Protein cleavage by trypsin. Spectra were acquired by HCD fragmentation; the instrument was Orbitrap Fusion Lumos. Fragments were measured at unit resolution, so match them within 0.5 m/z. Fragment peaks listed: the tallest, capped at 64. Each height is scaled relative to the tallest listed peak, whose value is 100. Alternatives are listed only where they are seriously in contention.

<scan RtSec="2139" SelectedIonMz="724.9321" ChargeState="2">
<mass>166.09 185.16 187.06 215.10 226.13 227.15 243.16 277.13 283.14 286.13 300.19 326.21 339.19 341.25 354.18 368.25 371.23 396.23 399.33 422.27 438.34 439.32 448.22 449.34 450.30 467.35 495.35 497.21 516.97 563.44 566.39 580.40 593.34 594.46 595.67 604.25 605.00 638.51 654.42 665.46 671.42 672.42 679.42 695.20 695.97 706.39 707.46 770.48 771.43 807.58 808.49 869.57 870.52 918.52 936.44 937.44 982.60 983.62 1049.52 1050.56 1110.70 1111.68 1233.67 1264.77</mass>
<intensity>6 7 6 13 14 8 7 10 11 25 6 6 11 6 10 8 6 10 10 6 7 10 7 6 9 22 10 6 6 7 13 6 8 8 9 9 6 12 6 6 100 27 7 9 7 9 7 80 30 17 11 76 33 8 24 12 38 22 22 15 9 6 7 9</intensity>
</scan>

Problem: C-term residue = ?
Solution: Arginine, symbol R.

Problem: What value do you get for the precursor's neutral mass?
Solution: (m/z − 1.00728) × 2 = 1447.850 Da.

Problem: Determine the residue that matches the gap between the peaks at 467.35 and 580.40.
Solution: It works out to 113.05, which fits leucine or isoleucine (L/I) (residue mass 113.08).

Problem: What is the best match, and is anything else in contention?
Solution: IAGPQLVVPITNAR
Est. probability: 99%

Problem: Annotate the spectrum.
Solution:
b2 185.16
b4 339.19
a5 439.32
b5-NH3 450.30
b5 467.35
b6-NH3 563.44
b6 580.40
y6-NH3 654.42
y6 671.42
y6 iso1 672.42
b7 679.42
y7 770.48
y7 iso1 771.43
y8 869.57
y8 iso1 870.52
y9 982.60
y9 iso1 983.62
y10 1110.70
y10 iso1 1111.68
y12 1264.77

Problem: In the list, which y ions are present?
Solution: y6, y7, y8, y9, y10 and y12.

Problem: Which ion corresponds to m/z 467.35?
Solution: Assignment for m/z 467.35: b5, i.e. the first 5 residues (IAGPQ), charge 1+.